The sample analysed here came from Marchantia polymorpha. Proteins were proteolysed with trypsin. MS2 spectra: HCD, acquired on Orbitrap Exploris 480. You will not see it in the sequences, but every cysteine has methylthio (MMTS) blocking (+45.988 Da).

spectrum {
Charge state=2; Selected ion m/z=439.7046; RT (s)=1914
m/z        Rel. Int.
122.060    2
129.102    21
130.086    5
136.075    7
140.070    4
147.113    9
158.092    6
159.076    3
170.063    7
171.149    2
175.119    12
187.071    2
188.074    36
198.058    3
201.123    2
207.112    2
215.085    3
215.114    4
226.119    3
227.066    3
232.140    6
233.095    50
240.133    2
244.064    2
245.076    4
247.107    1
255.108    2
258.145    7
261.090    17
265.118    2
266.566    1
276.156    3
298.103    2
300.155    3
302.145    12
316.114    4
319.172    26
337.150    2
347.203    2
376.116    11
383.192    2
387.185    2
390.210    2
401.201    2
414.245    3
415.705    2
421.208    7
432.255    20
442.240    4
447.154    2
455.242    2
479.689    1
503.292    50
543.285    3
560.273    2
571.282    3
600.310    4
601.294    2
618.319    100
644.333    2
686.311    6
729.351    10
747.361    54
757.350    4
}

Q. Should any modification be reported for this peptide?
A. No modifications to list.

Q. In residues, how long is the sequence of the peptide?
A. Residues: 8.

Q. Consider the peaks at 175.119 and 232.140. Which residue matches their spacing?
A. The spacing of 57.021 matches glycine (G), whose residue mass is 57.021.

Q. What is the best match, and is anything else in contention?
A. MEDAISGR (high)

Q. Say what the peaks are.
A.
y1-NH3 158.092
internal-DA-CO 159.076
y1 175.119
internal-DA 187.071
internal-IS 201.123
y2-NH3 215.114
internal-ED-H2O 227.066
y2 232.140
a2 233.095
internal-ISG-H2O 240.133
internal-ED 245.076
internal-ISG 258.145
b2 261.090
internal-EDA-H2O 298.103
internal-DAI 300.155
y3-NH3 302.145
internal-EDA 316.114
y3 319.172
b3 376.116
internal-DAIS 387.185
y4-H2O 414.245
y4 432.255
b4 447.154
y5 503.292
y6-H2O 600.310
y6-NH3 601.294
y6 618.319
y7-H2O 729.351
y7 747.361

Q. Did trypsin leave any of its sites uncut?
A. Missed cleavages: none.

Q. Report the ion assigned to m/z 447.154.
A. For m/z 447.154, the assignment is b4: the first 4 residues (MEDA), charge 1+.